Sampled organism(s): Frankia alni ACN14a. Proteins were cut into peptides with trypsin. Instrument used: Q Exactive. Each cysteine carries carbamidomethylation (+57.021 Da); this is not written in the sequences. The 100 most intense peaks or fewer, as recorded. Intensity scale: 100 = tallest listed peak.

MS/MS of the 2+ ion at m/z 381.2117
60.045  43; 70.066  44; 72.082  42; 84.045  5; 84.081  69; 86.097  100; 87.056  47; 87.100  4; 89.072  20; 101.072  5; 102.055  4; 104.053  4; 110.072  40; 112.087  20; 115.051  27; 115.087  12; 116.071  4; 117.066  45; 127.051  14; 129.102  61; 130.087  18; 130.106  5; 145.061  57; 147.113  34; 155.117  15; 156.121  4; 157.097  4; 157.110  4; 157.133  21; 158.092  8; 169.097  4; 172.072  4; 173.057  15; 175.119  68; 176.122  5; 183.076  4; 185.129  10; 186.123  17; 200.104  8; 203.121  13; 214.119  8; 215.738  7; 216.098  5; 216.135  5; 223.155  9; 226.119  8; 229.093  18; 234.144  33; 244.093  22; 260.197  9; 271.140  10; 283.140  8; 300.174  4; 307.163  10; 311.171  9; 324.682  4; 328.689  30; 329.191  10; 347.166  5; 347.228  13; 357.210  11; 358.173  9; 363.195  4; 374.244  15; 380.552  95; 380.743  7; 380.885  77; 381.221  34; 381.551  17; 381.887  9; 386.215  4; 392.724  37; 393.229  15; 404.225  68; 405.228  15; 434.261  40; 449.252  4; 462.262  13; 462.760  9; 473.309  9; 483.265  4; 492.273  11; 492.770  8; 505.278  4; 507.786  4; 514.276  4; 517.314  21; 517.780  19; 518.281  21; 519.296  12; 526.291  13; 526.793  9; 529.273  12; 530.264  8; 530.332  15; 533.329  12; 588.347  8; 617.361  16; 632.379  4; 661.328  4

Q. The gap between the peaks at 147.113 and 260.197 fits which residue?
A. With a residue mass of 113.084, leucine or isoleucine (L/I) matches the gap of 113.084.

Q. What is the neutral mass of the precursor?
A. 760.409 Da = 2 × (m/z − 1.00728).

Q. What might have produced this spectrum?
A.
1. SGSGVNIK | 0.98

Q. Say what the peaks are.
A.
  60.05 a1
  72.08 imm V
  84.08 imm K-NH3
  86.10 imm L/I
  87.06 imm N
  87.10 imm L/I M+1
  117.07 a2
  127.05 b2-H2O
  129.10 y1-H2O
  130.09 y1-NH3
  130.11 y1-H2O M+1
  145.06 b2
  147.11 y1
  260.20 y2
  271.14 internal GVN
  300.17 y6-H2O++
  328.69 y7-H2O++
  329.19 y7-H2O++ M+1
  357.21 y3-NH3
  358.17 internal SGVN
  374.24 y3
  473.31 y4
  530.33 y5
  617.36 y6
Likely co-fragmented peptide: GGNVSLSK (2+, m/z 381.21): b2 115.05, b3 229.09, y2 234.14, y3 347.23, y4 434.26, y5 533.33